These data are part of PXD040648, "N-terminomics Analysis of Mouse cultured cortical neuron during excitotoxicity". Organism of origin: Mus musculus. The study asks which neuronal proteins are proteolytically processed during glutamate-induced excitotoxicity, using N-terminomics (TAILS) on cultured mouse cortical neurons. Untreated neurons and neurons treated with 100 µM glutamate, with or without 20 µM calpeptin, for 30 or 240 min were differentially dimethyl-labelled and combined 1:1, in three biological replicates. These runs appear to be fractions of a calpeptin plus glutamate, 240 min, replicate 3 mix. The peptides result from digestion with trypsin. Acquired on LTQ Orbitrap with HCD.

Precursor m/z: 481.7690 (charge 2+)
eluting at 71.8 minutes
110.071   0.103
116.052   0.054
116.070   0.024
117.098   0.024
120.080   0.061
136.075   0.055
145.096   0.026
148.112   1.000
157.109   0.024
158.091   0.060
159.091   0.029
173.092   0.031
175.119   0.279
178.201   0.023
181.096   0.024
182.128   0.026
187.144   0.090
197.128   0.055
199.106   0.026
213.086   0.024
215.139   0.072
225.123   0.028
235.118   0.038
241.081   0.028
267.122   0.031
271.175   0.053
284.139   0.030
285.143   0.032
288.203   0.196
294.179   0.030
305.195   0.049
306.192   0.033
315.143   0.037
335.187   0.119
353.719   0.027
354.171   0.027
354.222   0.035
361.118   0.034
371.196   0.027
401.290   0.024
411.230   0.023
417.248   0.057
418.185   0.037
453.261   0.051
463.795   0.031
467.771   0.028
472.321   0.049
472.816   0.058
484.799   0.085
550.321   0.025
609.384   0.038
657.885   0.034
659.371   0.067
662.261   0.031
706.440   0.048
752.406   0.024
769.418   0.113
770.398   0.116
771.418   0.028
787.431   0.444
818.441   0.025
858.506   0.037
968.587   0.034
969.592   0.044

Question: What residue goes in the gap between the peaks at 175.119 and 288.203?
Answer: The separation is 113.084, consistent with leucine or isoleucine (L/I) at residue mass 113.084.

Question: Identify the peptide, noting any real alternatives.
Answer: (me2)-FQLEELR (prob. 0.90)

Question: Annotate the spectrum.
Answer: a1 (148.112), y6 (787.431), y1 (175.119), y2 (288.203), b6-H2O (770.398), y6-H2O (769.418), y5 (659.371), immonium F (120.080), y1-NH3 (158.091), b3 (417.248), y2-NH3 (271.175), y1-H2O (157.109)

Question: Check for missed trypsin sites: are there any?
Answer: No missed sites.

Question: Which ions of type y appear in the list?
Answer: y1, y2, y5 and y6.